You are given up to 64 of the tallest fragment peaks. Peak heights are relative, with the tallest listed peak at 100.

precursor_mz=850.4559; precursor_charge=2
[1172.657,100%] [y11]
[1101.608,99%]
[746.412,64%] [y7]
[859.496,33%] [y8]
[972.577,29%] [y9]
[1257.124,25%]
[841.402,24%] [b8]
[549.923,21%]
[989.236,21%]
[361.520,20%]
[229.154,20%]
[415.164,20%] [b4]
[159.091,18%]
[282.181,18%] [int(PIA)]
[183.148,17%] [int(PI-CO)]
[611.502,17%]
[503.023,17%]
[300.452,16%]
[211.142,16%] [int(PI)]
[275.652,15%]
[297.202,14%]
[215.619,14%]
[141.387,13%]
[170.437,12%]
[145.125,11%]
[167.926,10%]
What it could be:
1. AMDPIAELLSQLSGVR: 90%
PTMs: none; Molecular formula: C73H126N20O24S; Bonds covered: 5 of 15; Measured neutral mass: 1698.897 Da; Order not fixed by the main ion series: A1-P4, A6-E7, S10-R16

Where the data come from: Taxon: Homo sapiens. Sample conditions: strain: HCT116; material: cells; treatment: doxorubicin and biotin; dose: doxorubicin 1 µM; biotin 50 µM; time: 24 h; medium: McCoy's 5A with dialyzed FBS; extract: streptavidin enrichment of biotinylated proteins. Digestion was done with trypsin. Instrument used: Q Exactive. Multiply charged fragments may be listed at their singly charged m/z, since the data were charge-deconvoluted.